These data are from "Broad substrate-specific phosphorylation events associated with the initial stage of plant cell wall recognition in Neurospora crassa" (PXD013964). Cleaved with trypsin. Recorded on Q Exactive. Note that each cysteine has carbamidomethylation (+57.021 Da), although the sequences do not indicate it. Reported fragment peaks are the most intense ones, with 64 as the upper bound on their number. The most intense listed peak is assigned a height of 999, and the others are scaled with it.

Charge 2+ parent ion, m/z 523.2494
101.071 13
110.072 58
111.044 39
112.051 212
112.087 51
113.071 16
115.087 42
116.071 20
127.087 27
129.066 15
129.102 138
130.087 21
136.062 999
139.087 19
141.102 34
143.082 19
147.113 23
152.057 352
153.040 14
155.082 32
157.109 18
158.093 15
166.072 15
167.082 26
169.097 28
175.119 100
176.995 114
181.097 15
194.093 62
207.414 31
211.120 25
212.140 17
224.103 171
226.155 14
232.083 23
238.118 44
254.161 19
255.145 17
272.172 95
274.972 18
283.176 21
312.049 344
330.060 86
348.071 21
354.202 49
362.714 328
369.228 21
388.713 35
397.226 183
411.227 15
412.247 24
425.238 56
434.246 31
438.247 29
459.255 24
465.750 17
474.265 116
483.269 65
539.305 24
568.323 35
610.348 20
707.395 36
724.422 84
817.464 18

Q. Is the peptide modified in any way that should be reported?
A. The answer is yes: phosphorylation on S3.

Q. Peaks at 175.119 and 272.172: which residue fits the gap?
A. With a residue mass of 97.053, proline (P) matches the gap of 97.053.

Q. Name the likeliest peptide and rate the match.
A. {"GPS[+79.9663]PAQRPR": "99%"}

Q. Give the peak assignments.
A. 362.714 [y6^2+], 397.226 [y7-H3PO4^2+], 224.103 [b3-H3PO4], 474.265 [prec-H3PO4^2+], 175.119 [y1], 272.172 [y2], 724.422 [y6], 112.087 [imm R-NH3], 354.202 [y6-NH3^2+], 707.395 [y6-NH3], 155.082 [b2], 127.087 [a2], 539.305 [y4-NH3], 610.348 [y5-NH3], 254.161 [y2-H2O], 157.109 [y1-H2O], 255.145 [y2-NH3], 158.093 [y1-NH3], 101.071 [imm Q]

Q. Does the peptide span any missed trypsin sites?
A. Missed cleavages: none.

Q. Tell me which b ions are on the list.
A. b2.

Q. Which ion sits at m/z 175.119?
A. The ion y1 accounts for m/z 175.119: the last residue (R), charge 1+.

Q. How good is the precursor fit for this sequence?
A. The theoretical m/z is 523.2506, which gives an error of -2.2 ppm.